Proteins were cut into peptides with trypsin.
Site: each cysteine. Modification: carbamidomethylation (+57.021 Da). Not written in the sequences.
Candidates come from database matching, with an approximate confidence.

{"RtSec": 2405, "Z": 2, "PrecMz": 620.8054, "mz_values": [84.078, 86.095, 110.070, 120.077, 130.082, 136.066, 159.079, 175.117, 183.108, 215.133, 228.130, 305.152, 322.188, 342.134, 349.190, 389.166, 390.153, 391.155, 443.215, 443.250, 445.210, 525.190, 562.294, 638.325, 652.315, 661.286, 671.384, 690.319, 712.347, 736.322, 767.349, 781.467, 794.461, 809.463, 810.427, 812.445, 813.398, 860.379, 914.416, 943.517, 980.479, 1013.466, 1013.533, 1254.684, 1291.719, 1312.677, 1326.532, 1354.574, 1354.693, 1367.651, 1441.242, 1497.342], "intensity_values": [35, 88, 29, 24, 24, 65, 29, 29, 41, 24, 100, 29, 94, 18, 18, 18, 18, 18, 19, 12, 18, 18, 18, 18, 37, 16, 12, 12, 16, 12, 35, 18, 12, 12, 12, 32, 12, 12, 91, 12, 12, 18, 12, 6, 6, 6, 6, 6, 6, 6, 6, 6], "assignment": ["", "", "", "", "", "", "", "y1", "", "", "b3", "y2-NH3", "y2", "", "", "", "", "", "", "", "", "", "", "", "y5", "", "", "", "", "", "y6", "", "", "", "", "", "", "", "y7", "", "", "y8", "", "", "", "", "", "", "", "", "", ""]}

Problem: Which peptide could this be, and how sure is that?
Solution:
1. GAVVFDNTDFR (99%)

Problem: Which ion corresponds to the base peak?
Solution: Peak m/z 228.130 -> b3: the first 3 residues (GAV), charge 1+.

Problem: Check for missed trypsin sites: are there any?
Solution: Zero.

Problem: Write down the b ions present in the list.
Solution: b3.